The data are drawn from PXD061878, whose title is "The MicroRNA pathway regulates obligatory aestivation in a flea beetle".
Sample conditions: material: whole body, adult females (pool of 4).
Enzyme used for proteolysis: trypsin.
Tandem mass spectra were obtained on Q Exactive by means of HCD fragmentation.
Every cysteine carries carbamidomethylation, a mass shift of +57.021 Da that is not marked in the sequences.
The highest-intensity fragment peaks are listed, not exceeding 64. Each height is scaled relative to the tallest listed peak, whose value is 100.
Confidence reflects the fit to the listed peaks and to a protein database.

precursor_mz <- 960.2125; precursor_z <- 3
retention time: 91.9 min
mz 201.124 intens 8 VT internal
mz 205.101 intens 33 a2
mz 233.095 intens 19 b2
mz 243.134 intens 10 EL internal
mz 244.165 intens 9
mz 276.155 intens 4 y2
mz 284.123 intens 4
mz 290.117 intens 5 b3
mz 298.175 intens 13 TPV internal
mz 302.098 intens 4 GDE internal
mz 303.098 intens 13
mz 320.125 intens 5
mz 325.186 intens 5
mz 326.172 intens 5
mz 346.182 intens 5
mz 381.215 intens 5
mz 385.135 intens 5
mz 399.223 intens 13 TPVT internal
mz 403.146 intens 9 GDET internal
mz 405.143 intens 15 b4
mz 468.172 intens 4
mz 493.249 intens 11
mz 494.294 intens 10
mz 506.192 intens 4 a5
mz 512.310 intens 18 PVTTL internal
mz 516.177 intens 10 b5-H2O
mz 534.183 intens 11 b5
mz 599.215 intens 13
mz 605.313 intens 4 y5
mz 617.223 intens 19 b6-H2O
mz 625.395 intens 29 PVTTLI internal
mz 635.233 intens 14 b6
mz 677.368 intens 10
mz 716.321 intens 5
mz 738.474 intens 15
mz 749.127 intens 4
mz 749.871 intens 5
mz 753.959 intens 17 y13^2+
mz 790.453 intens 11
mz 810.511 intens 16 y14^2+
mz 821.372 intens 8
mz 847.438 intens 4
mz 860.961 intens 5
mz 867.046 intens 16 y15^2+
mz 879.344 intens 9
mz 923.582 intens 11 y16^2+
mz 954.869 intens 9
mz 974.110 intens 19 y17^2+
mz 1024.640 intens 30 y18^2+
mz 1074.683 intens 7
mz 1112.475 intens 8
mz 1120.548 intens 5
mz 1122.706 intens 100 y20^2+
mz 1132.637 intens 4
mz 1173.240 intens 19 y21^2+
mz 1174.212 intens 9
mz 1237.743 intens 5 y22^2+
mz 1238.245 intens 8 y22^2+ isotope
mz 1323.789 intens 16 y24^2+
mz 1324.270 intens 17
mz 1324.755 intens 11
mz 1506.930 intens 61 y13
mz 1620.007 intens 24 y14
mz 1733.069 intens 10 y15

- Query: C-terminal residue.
  Lysine (K)

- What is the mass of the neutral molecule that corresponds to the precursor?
  Evaluating 3 × (m/z − 1.00728) gives 2877.616 Da.

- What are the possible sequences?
  TMGDETPVTTLILPVLIRPILSELEK [almost certain]